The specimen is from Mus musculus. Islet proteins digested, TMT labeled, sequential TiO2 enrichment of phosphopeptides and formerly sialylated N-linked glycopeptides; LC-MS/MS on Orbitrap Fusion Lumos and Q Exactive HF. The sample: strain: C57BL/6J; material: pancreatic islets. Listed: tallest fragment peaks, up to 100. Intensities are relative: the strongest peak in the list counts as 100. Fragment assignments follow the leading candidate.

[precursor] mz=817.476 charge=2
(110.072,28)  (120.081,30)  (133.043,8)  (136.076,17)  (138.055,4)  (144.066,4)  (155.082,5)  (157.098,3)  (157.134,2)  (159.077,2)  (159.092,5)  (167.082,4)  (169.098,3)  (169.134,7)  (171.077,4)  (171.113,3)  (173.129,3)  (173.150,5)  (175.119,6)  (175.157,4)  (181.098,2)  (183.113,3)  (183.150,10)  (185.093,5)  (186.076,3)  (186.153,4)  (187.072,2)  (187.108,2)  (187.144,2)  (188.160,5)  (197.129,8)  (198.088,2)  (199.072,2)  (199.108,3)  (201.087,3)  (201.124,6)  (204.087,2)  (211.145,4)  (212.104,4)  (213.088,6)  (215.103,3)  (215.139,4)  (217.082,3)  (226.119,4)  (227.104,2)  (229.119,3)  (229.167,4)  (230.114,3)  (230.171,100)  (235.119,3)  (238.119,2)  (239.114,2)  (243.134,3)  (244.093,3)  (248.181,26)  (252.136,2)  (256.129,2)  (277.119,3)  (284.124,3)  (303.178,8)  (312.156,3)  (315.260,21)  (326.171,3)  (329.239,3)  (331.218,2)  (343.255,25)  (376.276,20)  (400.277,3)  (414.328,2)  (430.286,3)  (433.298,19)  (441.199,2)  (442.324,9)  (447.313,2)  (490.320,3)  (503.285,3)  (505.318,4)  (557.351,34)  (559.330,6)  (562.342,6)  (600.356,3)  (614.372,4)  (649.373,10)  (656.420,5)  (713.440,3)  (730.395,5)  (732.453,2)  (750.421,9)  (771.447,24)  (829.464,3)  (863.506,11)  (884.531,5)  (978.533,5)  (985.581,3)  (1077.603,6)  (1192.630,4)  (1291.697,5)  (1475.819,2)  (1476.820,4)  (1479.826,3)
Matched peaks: y1 376.276, y2 433.298, y3 562.342, y4 649.373, y5 750.421, y6 863.506, y7 978.533, y8 1077.603, y9 1192.630, y10 1291.697, b1 343.255, b2 442.324, b3 557.351, b4 656.420, b5 771.447, b6 884.531, b7 985.581, a1 315.260, a2 414.328, whole tag 230.171
Shortlist:
1) (tmt)-IVDVN(deam)LTSEGK(tmt)	99%
Molecular formula: C66[13C]8H126N14[15N]2O24
Theoretical neutral mass: 1632.9340 Da
Intensity explained: 46%
Source protein: Transmembrane 9 superfamily member 3 (Tm9sf3, Q9ET30)
Location: 168-178
Observed mass: 1632.937 Da
Stretches of unproven order: none